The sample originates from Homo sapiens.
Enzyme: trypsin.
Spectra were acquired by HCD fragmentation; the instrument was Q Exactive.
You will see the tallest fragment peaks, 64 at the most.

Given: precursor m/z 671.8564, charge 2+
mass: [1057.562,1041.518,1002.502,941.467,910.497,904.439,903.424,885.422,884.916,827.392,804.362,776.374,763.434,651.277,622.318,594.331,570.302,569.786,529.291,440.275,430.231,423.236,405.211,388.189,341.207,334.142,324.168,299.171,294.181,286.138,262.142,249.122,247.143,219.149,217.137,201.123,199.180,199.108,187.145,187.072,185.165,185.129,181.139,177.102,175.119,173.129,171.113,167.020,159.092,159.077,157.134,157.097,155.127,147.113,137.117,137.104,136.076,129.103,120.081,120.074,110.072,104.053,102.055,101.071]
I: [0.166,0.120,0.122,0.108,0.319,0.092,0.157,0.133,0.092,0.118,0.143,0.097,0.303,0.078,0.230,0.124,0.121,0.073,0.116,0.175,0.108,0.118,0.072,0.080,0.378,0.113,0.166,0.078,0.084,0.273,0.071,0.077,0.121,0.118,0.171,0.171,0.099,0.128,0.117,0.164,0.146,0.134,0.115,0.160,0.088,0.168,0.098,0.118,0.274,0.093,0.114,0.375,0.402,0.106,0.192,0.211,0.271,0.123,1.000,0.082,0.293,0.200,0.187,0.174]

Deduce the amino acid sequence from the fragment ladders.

The precursor at m/z 671.8564 with charge 2+ has a neutral mass of 1341.698 Da.

y series, C-terminal end first, starting from the mass of water plus a proton (19.018):
y1 155.127: +136.109 = K(+8.01)
y2 341.207: +186.080 = W
y3 440.275: +99.068 = V
y? 763.434: +323.159 = a gap (residues unknown)
y? 910.497: +147.063 = F
y? 1057.562: +147.065 = F
From the last y ion to the intact peptide (MH+): 285.14 = maybe E + R, or V + W; order not shown

b ions in order from the N-terminus, measured from a proton (1.007):
b? 157.097: +156.090 = maybe R, or G + V; order not shown
b? 286.138: +129.041 = E
b? 804.362: +518.224 = a gap (residues unknown)
b? 903.424: +99.062 = V
b? 1002.502: +99.078 = V
Last b -> MH+ - H2O (whole peptide): 322.19 = a gap (residues unknown)

From b 804.362, y 763.434 and the neutral mass: 224.08 = maybe H + S; order not shown

These singly charged ions give only part of the sequence: [156.090]EFF[224.08]VVWK[+8.0142].

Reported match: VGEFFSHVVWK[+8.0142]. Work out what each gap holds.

VG weighs 156.090, for the gap of 156.090.
SH weighs 224.091, for the gap of 224.08.
Its calculated mass is 1341.696 Da, and the precursor gives 1341.698.

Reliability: 99%
Identified fragments: 102.055 (immonium E); 110.072 (immonium H); 120.081 (immonium F); 129.103 (a2); 137.117 (y1-H2O); 155.127 (y1); 157.097 (b2); 159.077 (int. GE-CO); 159.092 (immonium W); 187.072 (int. GE); 286.138 (b3); 324.168 (int. SHV); 334.142 (int. GEF); 341.207 (y2); 423.236 (int. SHVV); 440.275 (y3); 529.291 (y8++); 622.318 (y10++); 763.434 (y6); 776.374 (a7); 804.362 (b7); 885.422 (b8-H2O); 903.424 (b8); 910.497 (y7); 1002.502 (b9); 1057.562 (y8)